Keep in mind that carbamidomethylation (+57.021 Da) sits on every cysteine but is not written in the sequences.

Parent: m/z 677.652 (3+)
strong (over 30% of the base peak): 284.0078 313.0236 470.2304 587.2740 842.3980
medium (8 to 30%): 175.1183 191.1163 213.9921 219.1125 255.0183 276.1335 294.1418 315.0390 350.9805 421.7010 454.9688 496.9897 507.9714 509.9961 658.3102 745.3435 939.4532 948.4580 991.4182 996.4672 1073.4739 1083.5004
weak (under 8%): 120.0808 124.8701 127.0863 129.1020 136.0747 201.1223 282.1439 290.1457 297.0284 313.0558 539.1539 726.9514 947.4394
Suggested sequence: AFGLTDDQVSGPPSAPAEDR via the M+1 peak
ID confidence: 90%
PTMs: none
Molecular formula: C86H132N24O33
Theoretical neutral mass: 2028.9389 Da
Share of listed intensity explained: 59%
Cleavages seen: 11 of 19
Source protein: Protein TFG (TFG, Q92734)
Protein positions: 184-203
Species: Homo sapiens
Neutral mass: 2029.934 Da (M+1 peak)
Order taken from the database: A1-F2, L4-V9, P16-E18
Matched peaks: y1 = 175.12, y2 = 290.15, y5 = 587.27, y5^2 = 294.14, y6 = 658.31, y7 = 745.34, y8 = 842.40, y8^2 = 421.70, y9 = 939.45, y9^2 = 470.23, y10 = 996.47, y11 = 1083.50, b2 = 219.11, b3 = 276.13, b9 = 947.44, b11-18 = 1073.47, a2 = 191.12, internal PPS = 282.14, F immonium = 120.08

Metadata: Organism(s): Homo sapiens. Fragmentation | HCD.